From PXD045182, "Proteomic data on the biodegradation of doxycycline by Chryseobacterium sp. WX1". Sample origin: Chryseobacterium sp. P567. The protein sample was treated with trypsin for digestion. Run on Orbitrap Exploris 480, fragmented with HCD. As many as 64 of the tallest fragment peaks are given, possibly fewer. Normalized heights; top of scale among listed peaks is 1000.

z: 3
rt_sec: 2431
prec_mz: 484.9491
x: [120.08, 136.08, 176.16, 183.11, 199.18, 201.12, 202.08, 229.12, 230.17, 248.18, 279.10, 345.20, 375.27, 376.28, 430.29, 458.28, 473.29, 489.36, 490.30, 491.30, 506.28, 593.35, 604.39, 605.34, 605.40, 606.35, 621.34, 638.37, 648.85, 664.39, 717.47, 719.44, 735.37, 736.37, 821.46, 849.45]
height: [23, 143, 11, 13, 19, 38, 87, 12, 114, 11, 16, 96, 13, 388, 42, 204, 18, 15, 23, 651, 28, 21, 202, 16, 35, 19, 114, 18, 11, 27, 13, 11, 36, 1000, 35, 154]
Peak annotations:
Imm-Y: 136.08
internal DL-CO: 201.12
internal DL: 229.12
intact tag: 230.17
internal YD: 279.10
b1+: 345.20
y1+: 376.28
a2+: 430.29
b2+: 458.28
y2-H2O+: 473.29
y2+: 491.30
a3+: 593.35
y3+: 604.39
b3+: 621.34
y4+: 717.47
b4+: 736.37
a5+: 821.46
b5+: 849.45
Best match: [+229.1629]-DLYDLLDK[+229.1629]
Confidence in the match: confident
Modified residues: a TMT 6/10/11-plex tag on the N-terminus and a TMT 6/10/11-plex tag on K8 | Share of listed intensity explained: 89% | Observed mass: 1451.825 Da | Order not shown by the fragments: none